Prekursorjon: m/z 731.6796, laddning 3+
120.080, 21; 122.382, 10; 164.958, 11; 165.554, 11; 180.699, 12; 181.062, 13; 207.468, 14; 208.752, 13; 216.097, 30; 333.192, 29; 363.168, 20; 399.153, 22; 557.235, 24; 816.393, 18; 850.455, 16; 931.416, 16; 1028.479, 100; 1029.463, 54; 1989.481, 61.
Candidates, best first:
#1 SQFLQVFNNSPDETTFYR	90%
Calculated monoisotopic mass: 2192.0174 Da
Precursor mass error: -0.2 ppm
Intensity explained: 45%
Bond coverage: 6 of 17
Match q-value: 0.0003
Neutral mass: 2192.017 Da
Order taken from the database: S1-Q2, L4-F7, N8-S10, E13-R18
Peaks accounted for: 120.080: F immonium | 216.097: b2 | 363.168: b3 | 816.393: y6 | 850.455: b7 | 931.416: y7 | 1028.479: y8

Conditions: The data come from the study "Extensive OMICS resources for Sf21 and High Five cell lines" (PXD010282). The study's record names Spodoptera frugiperda and Trichoplusia ni. Sample conditions: strain: High Five; material: cells; extract: tryptic peptides, high pH reversed-phase prefractionated; method: MaxQuant Andromeda peak list, HCD FTMS. Proteins were cut into peptides with trypsin. These are deconvoluted peaks, so an ion of higher charge, the precursor included, can appear at its 1+ m/z.